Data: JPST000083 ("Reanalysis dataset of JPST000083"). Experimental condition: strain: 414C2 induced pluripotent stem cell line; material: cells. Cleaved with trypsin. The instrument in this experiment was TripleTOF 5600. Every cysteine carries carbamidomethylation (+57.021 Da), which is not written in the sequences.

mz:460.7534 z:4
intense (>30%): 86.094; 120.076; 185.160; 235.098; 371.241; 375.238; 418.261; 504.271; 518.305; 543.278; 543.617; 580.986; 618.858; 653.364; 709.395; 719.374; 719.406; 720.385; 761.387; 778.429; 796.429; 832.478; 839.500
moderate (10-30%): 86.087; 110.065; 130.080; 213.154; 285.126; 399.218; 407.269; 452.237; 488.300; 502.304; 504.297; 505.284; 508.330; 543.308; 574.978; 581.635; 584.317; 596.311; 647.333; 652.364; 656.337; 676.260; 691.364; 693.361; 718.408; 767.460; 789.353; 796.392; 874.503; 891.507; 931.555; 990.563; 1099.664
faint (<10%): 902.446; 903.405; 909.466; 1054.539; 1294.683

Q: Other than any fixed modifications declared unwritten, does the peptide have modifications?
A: The answer is no.

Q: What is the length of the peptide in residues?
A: Peptide length = 17 residues.

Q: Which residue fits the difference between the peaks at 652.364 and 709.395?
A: Observed difference: 57.031. Matching residue: glycine (G). Residue mass: 57.021.

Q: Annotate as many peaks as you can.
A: 407.269 [y3 +LFK], 652.364 [y6 +GST], 709.395 [y7 +G], 796.429 [y8 +S], 371.241 [b3 +RTL], 518.305 [b4 +F], 719.374 [b6 +SN], 832.478 [b7 +I], 931.555 [b8 +V], 691.364 [y7-H2O], 891.507 [y9-H2O], 990.563 [y10-H2O], 653.364 [y13-NH3 2+], 86.094 [immonium L/I]

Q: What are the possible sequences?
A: RTLFSNIVLSGGSTLFK
Chance of being right: 90%

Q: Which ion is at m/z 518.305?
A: m/z 518.305 represents b4, namely the first 4 residues (RTLF), charge 1+.

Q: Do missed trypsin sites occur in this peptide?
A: Yes: after R1 (1 in all).